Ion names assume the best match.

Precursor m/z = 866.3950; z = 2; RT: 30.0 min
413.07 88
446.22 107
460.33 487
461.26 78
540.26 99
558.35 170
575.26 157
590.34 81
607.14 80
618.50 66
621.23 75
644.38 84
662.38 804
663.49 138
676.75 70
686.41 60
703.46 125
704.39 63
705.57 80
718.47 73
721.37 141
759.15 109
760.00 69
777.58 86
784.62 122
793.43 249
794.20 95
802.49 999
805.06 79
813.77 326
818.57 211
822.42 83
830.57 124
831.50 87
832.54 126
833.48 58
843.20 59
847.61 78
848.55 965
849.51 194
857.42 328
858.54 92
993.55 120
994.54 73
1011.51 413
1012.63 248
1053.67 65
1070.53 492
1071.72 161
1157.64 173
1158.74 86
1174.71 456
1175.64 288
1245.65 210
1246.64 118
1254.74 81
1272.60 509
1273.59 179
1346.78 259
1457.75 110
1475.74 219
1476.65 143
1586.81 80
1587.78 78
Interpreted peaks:
460.33	y4
461.26	y4 iso1
540.26	b5-H2O
558.35	b5
575.26	y5
644.38	y6-H2O
662.38	y6
663.49	y6 iso1
703.46	b6-H2O
721.37	b6
793.43	b14 2+ or y14-H2O 2+
802.49	y14 2+
857.42	precursor-H2O 2+
993.55	y9-H2O
1011.51	y9
1012.63	y9 iso1
1070.53	b9
1071.72	b9 iso1
1157.64	b10
1158.74	b10 iso1
1174.71	y10
1175.64	y10 iso1
1245.65	y11
1246.64	y11 iso1
1272.60	b11
1273.59	b11 iso1
1346.78	y12
1457.75	b13
1475.74	y13
1476.65	y13 iso1
1586.81	y14-NH3
1587.78	y14-NH3 iso1
ID: KQETAYFSDSN[Deamidated]GQQK (prob. 0.98)
Modified residues: deamidation on N11 | Calculated mass: 1730.7748 Da | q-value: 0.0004 | Protein match: Heme-based aerotactic transducer HemAT (hemAT, O07621) | Residues: 8-22 | Neutral mass: 1730.775 Da

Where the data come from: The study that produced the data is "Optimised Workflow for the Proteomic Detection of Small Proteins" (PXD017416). The sample under study is from Bacillus subtilis subsp. subtilis str. 168. The sample: strain: 168 trp+; material: cells; extract: trypsin digest; method: LTQ Orbitrap Elite, CID. Peptides were generated by digestion with trypsin. Tandem mass spectra were obtained by CID. Low-resolution MS/MS; allow 0.5 m/z on fragment masses.